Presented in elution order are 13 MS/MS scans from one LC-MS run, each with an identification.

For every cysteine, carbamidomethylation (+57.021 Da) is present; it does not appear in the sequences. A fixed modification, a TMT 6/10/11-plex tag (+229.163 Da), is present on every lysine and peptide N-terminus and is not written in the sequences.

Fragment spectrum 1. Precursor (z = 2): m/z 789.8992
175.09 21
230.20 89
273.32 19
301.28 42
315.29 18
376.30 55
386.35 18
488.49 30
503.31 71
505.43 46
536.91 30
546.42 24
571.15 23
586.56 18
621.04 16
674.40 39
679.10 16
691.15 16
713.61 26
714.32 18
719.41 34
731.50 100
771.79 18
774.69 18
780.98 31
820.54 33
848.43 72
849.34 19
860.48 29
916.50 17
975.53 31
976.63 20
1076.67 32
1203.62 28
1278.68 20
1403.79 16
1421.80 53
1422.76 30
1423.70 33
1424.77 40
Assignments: 273.32 [a1] | 301.28 [b1] | 376.30 [y1] | 503.31 [b3] | 505.43 [y2] | 719.41 [b5] | 731.50 [y4] | 780.98 [precursor-H2O++] | 848.43 [b6] | 849.34 [b6 13C] | 860.48 [y5] | 1076.67 [y7] | 1203.62 [b9] | 1278.68 [y9]
Assignment: ASDSEEPEEK
Assignment confidence: 0.99
Explained intensity: 46%
Precursor neutral mass: 1577.784 Da

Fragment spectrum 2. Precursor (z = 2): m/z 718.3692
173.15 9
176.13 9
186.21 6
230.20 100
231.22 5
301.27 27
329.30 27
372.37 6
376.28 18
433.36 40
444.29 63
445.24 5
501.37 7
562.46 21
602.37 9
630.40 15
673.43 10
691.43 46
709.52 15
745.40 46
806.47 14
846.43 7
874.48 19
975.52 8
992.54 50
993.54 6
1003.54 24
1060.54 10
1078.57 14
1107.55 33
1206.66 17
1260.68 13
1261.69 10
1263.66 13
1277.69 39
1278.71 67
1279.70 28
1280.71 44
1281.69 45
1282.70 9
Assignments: 301.27 [a1] | 329.30 [b1] | 376.28 [y1] | 433.36 [y2] | 444.29 [b2] | 445.24 [b2 13C] | 501.37 [b3] | 562.46 [y3] | 602.37 [a4] | 630.40 [b4] | 673.43 [y4-H2O] | 691.43 [y4] | 709.52 [precursor-H2O++] | 745.40 [b5] | 806.47 [y5] | 846.43 [a6] | 874.48 [b6] | 975.52 [y7-NH3 or a7] | 992.54 [y7] | 993.54 [y7 13C] | 1003.54 [b7] | 1060.54 [b8] | 1107.55 [y8]
Assignment: VDGEDEEGK
Assignment confidence: 0.99
Explained intensity: 55%
Precursor neutral mass: 1434.724 Da

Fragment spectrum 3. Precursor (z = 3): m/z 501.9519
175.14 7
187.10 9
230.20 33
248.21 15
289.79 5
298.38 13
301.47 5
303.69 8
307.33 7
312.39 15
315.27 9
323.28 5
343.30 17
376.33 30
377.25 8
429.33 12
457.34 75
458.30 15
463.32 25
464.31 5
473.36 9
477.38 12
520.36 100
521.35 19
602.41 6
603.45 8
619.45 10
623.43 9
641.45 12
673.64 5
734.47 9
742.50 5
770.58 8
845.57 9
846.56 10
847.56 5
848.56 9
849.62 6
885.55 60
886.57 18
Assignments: 315.27 [a1] | 343.30 [b1] | 376.33 [y1] | 377.25 [y1 13C] | 429.33 [a2] | 457.34 [b2] | 458.30 [b2 13C] | 463.32 [y2] | 464.31 [y2 13C] | 520.36 [y3] | 602.41 [y4-NH3] | 619.45 [y4] | 623.43 [b4-H2O] | 641.45 [b4] | 734.47 [y5] | 770.58 [b5] | 885.55 [b6] | 886.57 [b6 13C]
Assignment: INPSEDVGSK
Assignment confidence: 0.99
Explained intensity: 66%
Precursor neutral mass: 1502.834 Da

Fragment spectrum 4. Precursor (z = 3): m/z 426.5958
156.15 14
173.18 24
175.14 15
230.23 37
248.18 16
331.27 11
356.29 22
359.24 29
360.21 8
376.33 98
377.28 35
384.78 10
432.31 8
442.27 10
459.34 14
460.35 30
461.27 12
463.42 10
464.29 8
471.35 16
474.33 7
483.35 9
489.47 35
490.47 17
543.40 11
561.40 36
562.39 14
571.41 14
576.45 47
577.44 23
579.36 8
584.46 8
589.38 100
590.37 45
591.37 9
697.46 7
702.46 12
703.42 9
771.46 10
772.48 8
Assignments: 331.27 [a1] | 359.24 [b1] | 360.21 [b1 13C] | 376.33 [y1] | 377.28 [y1 13C] | 432.31 [a2] | 442.27 [b2-H2O] | 460.35 [b2 or y6++] | 489.47 [y2] | 561.40 [a3] | 571.41 [b3-H2O] | 576.45 [y3] | 577.44 [y3 13C] | 589.38 [b3] | 590.37 [b3 13C] | 702.46 [b4] | 771.46 [b5-H2O]
Assignment: ETEISLK
Assignment confidence: 0.90
Also possible: ETELSLK [0.05]
Leucine and isoleucine cannot be told apart here.
Explained intensity: 64%
Precursor neutral mass: 1276.766 Da

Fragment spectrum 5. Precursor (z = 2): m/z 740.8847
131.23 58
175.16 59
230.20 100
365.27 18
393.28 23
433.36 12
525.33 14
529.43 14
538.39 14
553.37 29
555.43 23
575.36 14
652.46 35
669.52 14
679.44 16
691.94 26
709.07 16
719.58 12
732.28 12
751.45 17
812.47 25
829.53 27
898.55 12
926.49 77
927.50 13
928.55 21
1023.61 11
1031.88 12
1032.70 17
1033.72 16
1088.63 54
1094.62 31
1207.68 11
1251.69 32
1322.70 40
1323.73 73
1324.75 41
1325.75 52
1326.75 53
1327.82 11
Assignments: 175.16 [y1] | 365.27 [a1] | 393.28 [b1] | 525.33 [a2] | 538.39 [y5-NH3] | 553.37 [b2] | 555.43 [y5] | 652.46 [b3] | 669.52 [y6] | 732.28 [precursor-H2O++] | 812.47 [b4] | 829.53 [y7] | 926.49 [b5] | 927.50 [b5 13C] | 928.55 [y8] | 1023.61 [b6] | 1088.63 [y9] | 1094.62 [b7] | 1207.68 [b8]
Assignment: YCVCNPALVR
Assignment confidence: 0.99
Explained intensity: 44%
Precursor neutral mass: 1479.755 Da

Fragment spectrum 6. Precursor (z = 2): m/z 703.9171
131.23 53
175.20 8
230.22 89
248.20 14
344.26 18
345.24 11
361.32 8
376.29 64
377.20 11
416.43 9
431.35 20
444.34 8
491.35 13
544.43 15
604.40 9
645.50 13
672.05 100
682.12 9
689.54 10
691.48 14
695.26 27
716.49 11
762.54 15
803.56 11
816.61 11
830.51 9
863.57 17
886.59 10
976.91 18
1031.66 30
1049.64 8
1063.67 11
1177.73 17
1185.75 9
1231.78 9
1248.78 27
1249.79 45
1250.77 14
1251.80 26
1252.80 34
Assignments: 344.26 [b1] | 376.29 [y1] | 377.20 [y1 13C] | 431.35 [b2] | 491.35 [y2] | 544.43 [b3] | 604.40 [y3] | 645.50 [b4] | 691.48 [y4] | 695.26 [precursor-H2O++] | 716.49 [b5] | 762.54 [y5] | 803.56 [b6] | 863.57 [y6] | 1031.66 [b8] | 1063.67 [y8]
Assignment: NSLTASLDK
Assignment confidence: 0.99
Explained intensity: 35%
Precursor neutral mass: 1405.820 Da

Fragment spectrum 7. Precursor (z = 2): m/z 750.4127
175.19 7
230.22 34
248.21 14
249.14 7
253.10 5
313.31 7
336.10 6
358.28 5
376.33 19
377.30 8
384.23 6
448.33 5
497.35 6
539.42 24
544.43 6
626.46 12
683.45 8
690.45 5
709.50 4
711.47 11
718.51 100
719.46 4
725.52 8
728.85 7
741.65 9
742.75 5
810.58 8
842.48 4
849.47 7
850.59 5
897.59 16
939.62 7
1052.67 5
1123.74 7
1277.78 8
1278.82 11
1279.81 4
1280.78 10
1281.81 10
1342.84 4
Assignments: 358.28 [y1-H2O] | 376.33 [y1] | 377.30 [b1] | 448.33 [b2] | 539.42 [y2] | 544.43 [b3-NH3] | 690.45 [b4] | 711.47 [y4] | 741.65 [precursor-H2O++] | 810.58 [y5] | 939.62 [y6] | 1052.67 [y7] | 1123.74 [y8]
Assignment: M(+15.99)ALEVGDYK
Assignment confidence: 0.99
Explained intensity: 27%
Precursor neutral mass: 1498.811 Da

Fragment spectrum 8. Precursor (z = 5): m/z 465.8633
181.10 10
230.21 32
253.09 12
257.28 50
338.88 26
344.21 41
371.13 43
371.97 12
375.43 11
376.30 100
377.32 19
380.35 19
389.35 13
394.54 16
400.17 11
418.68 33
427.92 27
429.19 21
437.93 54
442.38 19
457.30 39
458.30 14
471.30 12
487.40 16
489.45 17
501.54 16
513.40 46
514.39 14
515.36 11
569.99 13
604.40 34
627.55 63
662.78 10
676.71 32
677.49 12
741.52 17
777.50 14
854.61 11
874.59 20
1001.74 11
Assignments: 257.28 [y2++] | 338.88 [y3++] | 344.21 [b1] | 371.13 [b4++] | 376.30 [y1] | 377.32 [y1 13C] | 380.35 [b7+++ or y4-H2O++] | 389.35 [y4++] | 418.68 [b8+++] | 427.92 [b5++] | 437.93 [y5++] | 442.38 [y9+++] | 457.30 [b2] | 458.30 [b2 13C] | 487.40 [y6++] | 501.54 [b6++] | 513.40 [y2] | 514.39 [y2 13C] | 569.99 [b7++] | 604.40 [b3] | 627.55 [b8++] | 662.78 [y9++] | 676.71 [b9++] | 741.52 [b4] | 777.50 [y4] | 854.61 [b5] | 874.59 [y5] | 1001.74 [b6]
Assignment: NIFHLFHDVVPTYHK
Assignment confidence: 0.99
Explained intensity: 82%
Precursor neutral mass: 2324.280 Da

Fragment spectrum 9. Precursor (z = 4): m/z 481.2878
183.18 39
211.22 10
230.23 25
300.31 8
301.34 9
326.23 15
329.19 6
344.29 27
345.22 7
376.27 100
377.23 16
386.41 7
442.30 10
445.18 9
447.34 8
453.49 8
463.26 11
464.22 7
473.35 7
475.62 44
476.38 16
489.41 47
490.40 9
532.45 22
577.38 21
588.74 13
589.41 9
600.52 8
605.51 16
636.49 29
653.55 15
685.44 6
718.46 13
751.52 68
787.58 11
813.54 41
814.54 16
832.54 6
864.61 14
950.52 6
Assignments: 344.29 [b1] | 376.27 [y1] | 377.23 [y1 13C] | 447.34 [a2] | 475.62 [b6++] | 489.41 [y2] | 490.40 [y2 13C] | 532.45 [b7++] | 588.74 [b8++] | 600.52 [y3-NH3] | 653.55 [b9++] | 685.44 [b4] | 813.54 [b5] | 814.54 [b5 13C] | 950.52 [b6]
Assignment: NMPLQHLLEQIK
Assignment confidence: 0.99
Explained intensity: 50%
Precursor neutral mass: 1921.122 Da

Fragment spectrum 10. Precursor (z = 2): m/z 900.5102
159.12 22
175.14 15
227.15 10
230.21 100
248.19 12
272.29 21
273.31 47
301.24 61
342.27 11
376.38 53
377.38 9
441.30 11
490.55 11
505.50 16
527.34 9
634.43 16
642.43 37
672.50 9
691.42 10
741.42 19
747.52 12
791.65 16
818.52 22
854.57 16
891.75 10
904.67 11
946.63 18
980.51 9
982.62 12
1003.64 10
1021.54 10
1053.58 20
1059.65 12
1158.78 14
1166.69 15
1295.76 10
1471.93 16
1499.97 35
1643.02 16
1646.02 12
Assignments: 273.31 [a1] | 301.24 [b1] | 376.38 [y1] | 377.38 [y1 13C] | 505.50 [y2] | 527.34 [b3] | 634.43 [y3] | 642.43 [b4] | 741.42 [b5] | 747.52 [y4] | 818.52 [y5] | 854.57 [b6] | 891.75 [precursor-H2O++] | 946.63 [y6] | 982.62 [b7] | 1053.58 [b8] | 1059.65 [y7] | 1158.78 [y8] | 1166.69 [b9] | 1295.76 [b10] | 1499.97 [y11]
Assignment: APEDVIQALEEK
Assignment confidence: 0.99
Explained intensity: 58%
Precursor neutral mass: 1799.006 Da

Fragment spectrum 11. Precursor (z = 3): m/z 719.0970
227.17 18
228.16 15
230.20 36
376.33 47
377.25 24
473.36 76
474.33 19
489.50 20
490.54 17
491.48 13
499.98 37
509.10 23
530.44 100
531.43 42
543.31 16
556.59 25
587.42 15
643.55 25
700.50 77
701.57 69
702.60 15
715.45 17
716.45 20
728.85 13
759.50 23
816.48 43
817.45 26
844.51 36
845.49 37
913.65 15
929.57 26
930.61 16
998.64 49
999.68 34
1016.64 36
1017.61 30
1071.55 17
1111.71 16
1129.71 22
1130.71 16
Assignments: 376.33 [y1] | 473.36 [y2] | 474.33 [y2 13C] | 499.98 [b8-H2O++] | 509.10 [b8++] | 530.44 [y3] | 531.43 [y3 13C] | 543.31 [b3] | 556.59 [b9-H2O++] | 643.55 [y4] | 700.50 [y5] | 728.85 [b12++] | 759.50 [b5] | 816.48 [b6] | 817.45 [b6 13C] | 913.65 [y7] | 929.57 [b7] | 930.61 [b7 13C] | 998.64 [b8-H2O] | 999.68 [b8-H2O 13C] | 1016.64 [b8] | 1111.71 [b9-H2O] | 1129.71 [b9] | 1130.71 [b9 13C]
Assignment: LAESEGLSLLNVGIGPK
Assignment confidence: 0.99
Explained intensity: 67%
Precursor neutral mass: 2154.269 Da

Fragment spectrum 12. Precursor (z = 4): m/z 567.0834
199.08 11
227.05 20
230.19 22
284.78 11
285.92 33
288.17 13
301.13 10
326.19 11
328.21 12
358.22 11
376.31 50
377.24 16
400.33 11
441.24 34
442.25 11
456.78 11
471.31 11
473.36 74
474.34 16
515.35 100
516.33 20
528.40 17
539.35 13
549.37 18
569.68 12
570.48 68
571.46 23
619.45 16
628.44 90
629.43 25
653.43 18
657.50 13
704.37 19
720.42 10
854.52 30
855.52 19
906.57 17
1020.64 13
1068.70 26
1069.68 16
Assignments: 285.92 [y3++] | 358.22 [y1-H2O] | 376.31 [y1] | 377.24 [y1 13C] | 400.33 [b2] | 473.36 [y2] | 474.34 [y2 13C] | 515.35 [b3] | 516.33 [b3 13C] | 570.48 [y3] | 571.46 [y3 13C] | 628.44 [b4] | 629.43 [b4 13C] | 657.50 [y4] | 854.52 [b6] | 1068.70 [b8] | 1069.68 [b8 13C]
Assignment: GLDIPEVDLVIQSSPPK
Assignment confidence: 0.99
Explained intensity: 64%
Precursor neutral mass: 2264.304 Da

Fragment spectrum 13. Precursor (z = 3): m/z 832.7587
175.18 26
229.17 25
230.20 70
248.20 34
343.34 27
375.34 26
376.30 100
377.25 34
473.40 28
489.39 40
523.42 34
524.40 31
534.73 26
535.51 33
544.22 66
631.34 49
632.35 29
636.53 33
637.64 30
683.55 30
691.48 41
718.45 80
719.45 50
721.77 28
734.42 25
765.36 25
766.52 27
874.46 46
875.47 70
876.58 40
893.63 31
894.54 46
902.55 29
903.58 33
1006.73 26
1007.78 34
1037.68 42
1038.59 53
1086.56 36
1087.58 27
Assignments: 175.18 [y1] | 375.34 [y3] | 631.34 [y6] | 718.45 [b4] | 721.77 [b11-H2O++] | 874.46 [y9] | 902.55 [b6] | 1037.68 [y10] | 1086.56 [b8-H2O] | 1087.58 [b8-H2O 13C]
Assignment: NQMDIATTLLEYGADANAVTR
Assignment confidence: 0.90
Explained intensity: 25%
Precursor neutral mass: 2495.254 Da

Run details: organism=Homo sapiens. The digest was prepared with trypsin. Run on Orbitrap Fusion, fragmented with HCD. Fragment m/z values are accurate only to about 0.5.